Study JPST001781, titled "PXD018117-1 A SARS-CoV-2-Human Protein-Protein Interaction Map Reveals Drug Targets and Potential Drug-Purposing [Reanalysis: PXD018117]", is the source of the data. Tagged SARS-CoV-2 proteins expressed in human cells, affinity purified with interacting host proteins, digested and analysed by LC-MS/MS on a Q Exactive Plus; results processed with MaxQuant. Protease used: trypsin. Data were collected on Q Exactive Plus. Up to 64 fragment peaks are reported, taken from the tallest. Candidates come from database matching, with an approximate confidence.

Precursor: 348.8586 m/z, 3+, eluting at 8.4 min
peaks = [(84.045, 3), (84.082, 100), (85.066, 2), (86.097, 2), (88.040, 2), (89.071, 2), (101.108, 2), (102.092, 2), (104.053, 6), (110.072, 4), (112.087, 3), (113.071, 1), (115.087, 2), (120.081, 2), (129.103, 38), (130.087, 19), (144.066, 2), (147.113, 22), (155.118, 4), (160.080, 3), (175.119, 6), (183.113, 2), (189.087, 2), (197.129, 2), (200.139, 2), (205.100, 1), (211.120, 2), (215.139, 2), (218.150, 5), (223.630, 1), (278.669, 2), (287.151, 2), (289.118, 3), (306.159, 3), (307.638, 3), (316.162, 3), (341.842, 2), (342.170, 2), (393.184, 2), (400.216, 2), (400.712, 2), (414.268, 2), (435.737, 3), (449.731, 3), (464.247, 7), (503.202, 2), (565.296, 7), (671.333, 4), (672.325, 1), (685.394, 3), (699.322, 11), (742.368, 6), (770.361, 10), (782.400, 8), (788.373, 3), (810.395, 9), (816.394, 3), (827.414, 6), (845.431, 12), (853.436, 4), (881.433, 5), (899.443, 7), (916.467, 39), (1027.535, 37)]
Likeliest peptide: KAC(+57.02)DRPVAK (0.99)
Calculated monoisotopic mass: 1043.5546 Da
Share of listed intensity explained: 62%
Bond coverage: 6 of 8
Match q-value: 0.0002
Neutral mass: 1043.554 Da
Fragment assignments: 147.113 y1 +K, 218.150 y2 +A, 414.268 y4 +PV, 685.394 y6 +DR, 845.431 y7 +C(+57.02), 916.467 y8 +A, 306.159 y8^3+, 200.139 b2 +KA, 827.414 b7, 449.731 b8^2+ +A, 129.103 y1-18, 130.087 y1-17, 899.443 y8-17, 183.113 b2-17, 307.638 b5-17^2+, 810.395 b7-17, 881.433 b8-17, 101.108 a1, 503.202 internal AC(+57.02)DR, 84.082 imm(K-17), 88.040 imm(D), 112.087 imm(R-17)